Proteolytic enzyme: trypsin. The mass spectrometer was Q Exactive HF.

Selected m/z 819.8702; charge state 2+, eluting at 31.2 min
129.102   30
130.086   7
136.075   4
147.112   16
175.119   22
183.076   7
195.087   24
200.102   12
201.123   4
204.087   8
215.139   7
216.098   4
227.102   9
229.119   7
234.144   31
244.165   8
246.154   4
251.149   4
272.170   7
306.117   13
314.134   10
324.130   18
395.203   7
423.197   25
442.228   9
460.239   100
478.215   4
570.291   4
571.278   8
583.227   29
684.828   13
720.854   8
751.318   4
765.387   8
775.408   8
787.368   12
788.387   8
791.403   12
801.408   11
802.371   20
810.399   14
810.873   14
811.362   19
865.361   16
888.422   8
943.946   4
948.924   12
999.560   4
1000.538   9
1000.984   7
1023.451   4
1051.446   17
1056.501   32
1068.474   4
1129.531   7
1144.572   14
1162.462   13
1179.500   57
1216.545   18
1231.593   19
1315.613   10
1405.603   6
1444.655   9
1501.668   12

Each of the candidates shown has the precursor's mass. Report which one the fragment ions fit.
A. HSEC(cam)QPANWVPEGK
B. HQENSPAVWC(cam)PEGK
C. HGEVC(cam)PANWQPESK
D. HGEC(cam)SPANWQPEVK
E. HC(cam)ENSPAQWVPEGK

Select C (HGEVC(cam)PANWQPESK).

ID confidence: secure, 99%
Identified fragments: 129.102 (y1-H2O), 130.086 (y1-NH3), 147.112 (y1), 195.087 (b2), 201.123 (EV-CO internal), 227.102 (PE internal), 229.119 (EV internal), 234.144 (y2), 306.117 (b3-H2O), 314.134 (PES internal), 324.130 (b3), 395.203 (a4), 423.197 (b4), 442.228 (y4-H2O), 460.239 (y4), 570.291 (y5-H2O), 571.278 (y5-NH3), 583.227 (b5), 751.318 (b7), 810.873 (parent-H2O 2+), 811.362 (parent-NH3 2+), 865.361 (b8), 888.422 (y7), 1023.451 (a9), 1051.446 (b9), 1056.501 (y9), 1162.462 (b10-NH3), 1179.500 (b10), 1216.545 (y10), 1315.613 (y11), 1405.603 (b12), 1444.655 (y12), 1501.668 (y13)